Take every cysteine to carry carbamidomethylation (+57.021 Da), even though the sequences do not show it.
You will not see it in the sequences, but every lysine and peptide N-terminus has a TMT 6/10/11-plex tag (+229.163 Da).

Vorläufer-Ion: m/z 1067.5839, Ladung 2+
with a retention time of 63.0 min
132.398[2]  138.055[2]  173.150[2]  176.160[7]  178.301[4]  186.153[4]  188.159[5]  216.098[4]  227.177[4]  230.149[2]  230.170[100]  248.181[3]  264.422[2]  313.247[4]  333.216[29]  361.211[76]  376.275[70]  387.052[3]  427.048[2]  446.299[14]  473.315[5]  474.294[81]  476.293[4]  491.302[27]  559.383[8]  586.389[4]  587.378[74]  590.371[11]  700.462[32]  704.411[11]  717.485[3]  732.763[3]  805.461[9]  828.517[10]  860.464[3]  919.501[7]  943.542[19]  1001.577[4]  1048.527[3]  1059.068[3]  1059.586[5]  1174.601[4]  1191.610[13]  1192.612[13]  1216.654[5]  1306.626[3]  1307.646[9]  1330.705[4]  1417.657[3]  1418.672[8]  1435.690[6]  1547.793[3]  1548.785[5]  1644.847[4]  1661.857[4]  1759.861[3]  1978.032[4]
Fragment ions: 230.170 [cleaved tag] | 474.294 [b(2)] | 361.211 [b(1)] | 587.378 [b(3)] | 376.275 [y(1)] | 700.462 [b(4)] | 333.216 [a(1)] | 491.302 [y(2)] | 943.542 [b(6)] | 446.299 [a(2)] | 1192.612 [y(9) isotope] | 1191.610 [y(9)] | 590.371 [y(3)] | 704.411 [y(4)] | 828.517 [b(5)] | 805.461 [y(5)] | 559.383 [a(3)] | 919.501 [y(6)] | 1548.785 [y(12) isotope] | 227.177 [int(IL)] | 216.098 [int(SQ)] | 1059.068 [prec-NH3^2] | 1547.793 [y(12)]
Peptide call: MILIQDGSQNTNVDK
How sure: 99%
Alternatives: none
Modifications: only the fixed ones | Chemical formula: C85[13C]8H158N22[15N]2O30S | Error: +1.3 ppm | Matched intensity: 82% | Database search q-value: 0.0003 | Neutral mass: 2133.153 Da

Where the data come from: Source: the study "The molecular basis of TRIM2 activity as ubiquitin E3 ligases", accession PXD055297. Organisms in this study: Homo sapiens and Mus musculus. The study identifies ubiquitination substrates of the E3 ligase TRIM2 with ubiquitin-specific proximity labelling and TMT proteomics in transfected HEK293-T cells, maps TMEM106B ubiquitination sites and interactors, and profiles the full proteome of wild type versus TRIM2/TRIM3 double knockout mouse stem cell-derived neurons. Sample details: method: TMT isobaric labelling, high pH reversed-phase fractionation, nanoLC-MS/MS DDA; fraction: fraction 3. Proteins were cut into peptides with trypsin. Fragmentation: HCD.